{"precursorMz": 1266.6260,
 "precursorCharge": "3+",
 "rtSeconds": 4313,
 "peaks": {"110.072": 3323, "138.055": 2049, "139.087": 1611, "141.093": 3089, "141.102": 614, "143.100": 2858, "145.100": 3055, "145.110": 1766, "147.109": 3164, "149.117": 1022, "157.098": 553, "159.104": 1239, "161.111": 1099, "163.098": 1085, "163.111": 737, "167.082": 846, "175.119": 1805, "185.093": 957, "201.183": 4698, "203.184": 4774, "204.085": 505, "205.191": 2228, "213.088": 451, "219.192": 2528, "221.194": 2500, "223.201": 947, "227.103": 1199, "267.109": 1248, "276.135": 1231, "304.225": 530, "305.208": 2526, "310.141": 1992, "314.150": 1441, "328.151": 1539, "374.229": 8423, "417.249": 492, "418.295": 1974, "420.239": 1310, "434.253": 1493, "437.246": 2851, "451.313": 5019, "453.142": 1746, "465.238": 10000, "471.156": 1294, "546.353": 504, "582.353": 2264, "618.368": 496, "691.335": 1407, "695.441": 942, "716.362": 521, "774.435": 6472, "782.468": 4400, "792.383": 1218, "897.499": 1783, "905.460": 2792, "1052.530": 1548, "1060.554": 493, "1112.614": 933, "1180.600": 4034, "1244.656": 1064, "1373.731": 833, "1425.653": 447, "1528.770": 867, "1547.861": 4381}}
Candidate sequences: {"[iTRAQ8plex]-C[Carbamidomethyl]PETLFQPSFIGMESAGIHETTYN[Deamidated]SIMK[iTRAQ8plex]": "90%"}
PTMs: an iTRAQ 8-plex tag on the N-terminus, carbamidomethylation on C1, deamidation on N24 and an iTRAQ 8-plex tag on K28; Formula: C154[13C]14H261N39[15N]2O52S3; Theoretical neutral mass: 3796.8612 Da; Error: -1.3 ppm; Share of listed intensity explained: 35%; Backbone bonds with an ion: 13 of 27; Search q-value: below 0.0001; Precursor neutral mass: 3796.856 Da; Residues whose order the peaks leave open: P2-E3, P8-I18, H19-T22
Peak labels: 110.072 imm H, 305.208 tag ion, 437.246 a1, 451.313 y1, 465.238 b1, 582.353 y2, 691.335 b3, 695.441 y3, 782.468 y4, 792.383 b4, 897.499 y5, 905.460 b5, 1052.530 b6, 1060.554 y6, 1180.600 b7, 1244.656 y8-H2O, 1528.770 y10

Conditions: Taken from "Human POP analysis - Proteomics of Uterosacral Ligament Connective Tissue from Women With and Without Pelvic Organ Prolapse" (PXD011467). The material is from Homo sapiens. Recorded for this sample: material: uterosacral ligament connective tissue. Enzyme used for proteolysis: trypsin. Acquisition instrument: Q Exactive.